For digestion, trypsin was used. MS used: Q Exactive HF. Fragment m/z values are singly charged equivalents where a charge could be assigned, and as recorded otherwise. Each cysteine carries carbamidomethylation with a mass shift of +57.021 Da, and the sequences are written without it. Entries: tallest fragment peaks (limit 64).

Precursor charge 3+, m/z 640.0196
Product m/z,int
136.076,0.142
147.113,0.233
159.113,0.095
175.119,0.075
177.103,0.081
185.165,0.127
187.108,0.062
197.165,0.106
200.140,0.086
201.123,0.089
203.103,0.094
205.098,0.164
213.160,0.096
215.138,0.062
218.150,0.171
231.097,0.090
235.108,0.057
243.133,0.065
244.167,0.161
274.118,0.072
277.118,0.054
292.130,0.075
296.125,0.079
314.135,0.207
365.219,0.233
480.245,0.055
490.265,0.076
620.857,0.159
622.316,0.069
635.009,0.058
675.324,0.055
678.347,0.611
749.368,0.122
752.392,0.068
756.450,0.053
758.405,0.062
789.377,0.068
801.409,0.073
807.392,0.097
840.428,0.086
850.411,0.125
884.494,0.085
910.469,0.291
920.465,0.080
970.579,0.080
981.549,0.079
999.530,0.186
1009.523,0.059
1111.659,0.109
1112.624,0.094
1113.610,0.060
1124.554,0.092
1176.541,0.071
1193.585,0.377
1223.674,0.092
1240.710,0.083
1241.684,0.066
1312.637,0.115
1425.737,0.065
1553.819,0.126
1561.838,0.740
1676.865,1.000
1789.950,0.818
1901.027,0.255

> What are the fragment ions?
y1 147.113
y2-18 200.140
y2-17 201.123
int LE-28 215.138
y2 218.150
int LE 243.133
int PTD-18 296.125
int PTD 314.135
y3 365.219
y4 480.245
b11(2+) 620.857
y6 678.347
y7-18 789.377
y7 807.392
y8 920.465
b9-17 981.549
b10 1111.659
b11-17 1223.674
b11 1240.710
b14 1553.819
y14 1561.838
y15 1676.865
y16 1789.950

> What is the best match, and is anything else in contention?
KLDARPGLFLEPTDFAK
Confidence: firm